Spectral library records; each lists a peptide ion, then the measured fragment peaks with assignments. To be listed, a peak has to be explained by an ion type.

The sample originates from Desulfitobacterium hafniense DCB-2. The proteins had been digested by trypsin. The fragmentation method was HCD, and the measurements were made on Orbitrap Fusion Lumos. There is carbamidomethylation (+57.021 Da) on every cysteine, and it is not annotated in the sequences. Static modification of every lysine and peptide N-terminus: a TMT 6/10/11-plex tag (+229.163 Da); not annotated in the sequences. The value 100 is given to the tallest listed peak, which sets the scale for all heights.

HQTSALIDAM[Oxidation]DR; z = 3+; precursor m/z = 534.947
101.072:11 (Imm-Q)
175.121:51 (y(1))
230.116:11 (internal QT)
230.172:34 (tag ion)
248.150:35 (b(2)++)
289.669:28 (b(3)-H2O++)
290.148:9 (y(2))
298.674:34 (b(3)++)
333.185:79 (b(4)-H2O++)
339.238:17 (a(1))
342.191:37 (b(4)++)
367.233:91 (b(1))
368.704:46 (b(5)-H2O++)
377.710:18 (b(5)++)
444.224:76 (y(4)-CH4SO)
495.293:38 (b(2))
508.223:38 (y(4))
559.252:100 (y(5)-CH4SO)
596.342:15 (b(3))
623.251:77 (y(5))
665.363:17 (b(4)-H2O)
672.337:81 (y(6)-CH4SO)
683.374:40 (b(4))
726.417:24 (a(5))
736.336:44 (y(6))
736.401:19 (b(5)-H2O)
754.412:77 (b(5))
785.422:35 (y(7)-CH4SO)
849.421:13 (y(7))
856.460:24 (y(8)-CH4SO)
867.497:25 (b(6))
943.492:18 (y(9)-CH4SO)
ID confidence: near certain

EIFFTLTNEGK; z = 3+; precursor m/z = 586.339
120.082:68 (Imm-F)
216.099:13 (internal TN)
230.172:100 (tag ion)
244.094:14 (internal NE)
331.220:20 (a(1))
359.215:43 (b(1))
376.279:66 (y(1))
433.300:86 (y(2))
472.301:61 (b(2))
562.344:31 (y(3))
591.374:13 (a(3))
619.369:95 (b(3))
659.361:15 (y(4)-NH3)
676.388:36 (y(4))
760.410:13 (y(5)-NH3)
766.439:44 (b(4))
777.433:19 (y(5))
849.476:53 (b(5)-H2O)
867.486:34 (b(5))
ID confidence: near certain